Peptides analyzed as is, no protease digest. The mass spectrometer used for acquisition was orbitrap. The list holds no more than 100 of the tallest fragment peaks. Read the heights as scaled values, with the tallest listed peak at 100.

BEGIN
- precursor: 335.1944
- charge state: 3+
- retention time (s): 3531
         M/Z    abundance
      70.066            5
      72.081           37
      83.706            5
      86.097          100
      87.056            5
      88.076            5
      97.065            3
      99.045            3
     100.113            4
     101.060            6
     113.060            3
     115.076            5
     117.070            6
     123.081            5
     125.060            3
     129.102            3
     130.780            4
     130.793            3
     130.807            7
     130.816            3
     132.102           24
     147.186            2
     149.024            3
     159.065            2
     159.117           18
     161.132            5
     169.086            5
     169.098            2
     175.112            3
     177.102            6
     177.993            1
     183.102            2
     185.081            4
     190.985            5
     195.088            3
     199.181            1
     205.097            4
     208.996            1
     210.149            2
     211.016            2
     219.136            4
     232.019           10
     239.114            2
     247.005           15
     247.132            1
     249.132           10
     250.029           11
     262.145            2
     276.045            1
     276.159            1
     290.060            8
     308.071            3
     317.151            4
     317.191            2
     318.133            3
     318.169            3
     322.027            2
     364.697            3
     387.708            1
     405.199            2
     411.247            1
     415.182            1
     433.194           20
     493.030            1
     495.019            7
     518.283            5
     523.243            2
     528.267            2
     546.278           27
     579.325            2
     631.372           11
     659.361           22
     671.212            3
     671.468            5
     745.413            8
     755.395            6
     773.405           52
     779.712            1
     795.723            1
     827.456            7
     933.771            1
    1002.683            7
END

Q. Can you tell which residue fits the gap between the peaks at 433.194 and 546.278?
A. A difference of 113.084 is observed; it matches leucine or isoleucine (L/I), residue mass 113.084.

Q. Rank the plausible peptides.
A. GHTHIINVL [confident, 99%]

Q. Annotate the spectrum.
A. imm. V = 72.08 | imm. L/I = 86.10 | imm. N = 87.06 | y1+ = 132.10 | b2+ = 195.09 | HT internal = 239.11 | a4+ = 405.20 | b4-H2O+ = 415.18 | b4+ = 433.19 | a5+ = 518.28 | b5-H2O+ = 528.27 | b5+ = 546.28 | a6+ = 631.37 | b6+ = 659.36 | a7+ = 745.41 | b7-H2O+ = 755.40 | b7+ = 773.41